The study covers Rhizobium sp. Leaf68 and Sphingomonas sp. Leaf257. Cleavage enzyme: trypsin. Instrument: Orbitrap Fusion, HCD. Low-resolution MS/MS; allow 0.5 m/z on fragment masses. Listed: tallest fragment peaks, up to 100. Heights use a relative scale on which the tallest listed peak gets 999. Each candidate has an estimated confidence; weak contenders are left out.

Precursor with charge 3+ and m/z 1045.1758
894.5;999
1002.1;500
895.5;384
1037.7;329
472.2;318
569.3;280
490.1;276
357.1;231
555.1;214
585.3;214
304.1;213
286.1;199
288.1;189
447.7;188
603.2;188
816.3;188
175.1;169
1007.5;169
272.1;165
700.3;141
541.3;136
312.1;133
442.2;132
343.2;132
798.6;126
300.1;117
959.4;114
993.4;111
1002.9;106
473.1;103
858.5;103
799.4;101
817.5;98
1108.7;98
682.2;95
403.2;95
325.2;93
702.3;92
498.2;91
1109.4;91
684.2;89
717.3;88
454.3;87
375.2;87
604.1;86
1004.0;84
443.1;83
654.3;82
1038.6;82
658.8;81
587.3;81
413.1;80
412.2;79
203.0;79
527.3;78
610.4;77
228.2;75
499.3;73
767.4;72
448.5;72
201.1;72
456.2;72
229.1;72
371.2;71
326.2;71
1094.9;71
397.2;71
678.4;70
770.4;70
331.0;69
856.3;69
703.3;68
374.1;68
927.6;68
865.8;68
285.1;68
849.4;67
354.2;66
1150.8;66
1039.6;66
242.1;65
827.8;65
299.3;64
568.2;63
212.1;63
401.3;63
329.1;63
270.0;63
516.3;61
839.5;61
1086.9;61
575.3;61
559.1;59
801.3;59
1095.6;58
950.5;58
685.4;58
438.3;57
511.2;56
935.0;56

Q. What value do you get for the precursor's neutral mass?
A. In daltons, 3132.506, from (m/z − 1.00728) × 3.

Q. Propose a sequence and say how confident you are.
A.
1. SDTADLNVEDAPEGQEIIQTLPLDAWHR 0.99

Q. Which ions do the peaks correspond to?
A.
894.5 → y7
1002.1 → y17++
895.5 → y7 iso1
1037.7 → y18++
472.2 → b5-H2O
569.3 → y4
490.1 → b5
357.1 → b4-H2O
585.3 → b6-H2O
304.1 → b3
286.1 → b3-H2O
447.7 → y7++
603.2 → b6
816.3 → b8
175.1 → y1
1007.5 → y8
312.1 → y2
473.1 → b5-H2O iso1
817.5 → b8 iso1
498.2 → y3
684.2 → y5
717.3 → b7
375.2 → b4
604.1 → b6 iso1
203.0 → b2
1094.9 → y19++
285.1 → y4++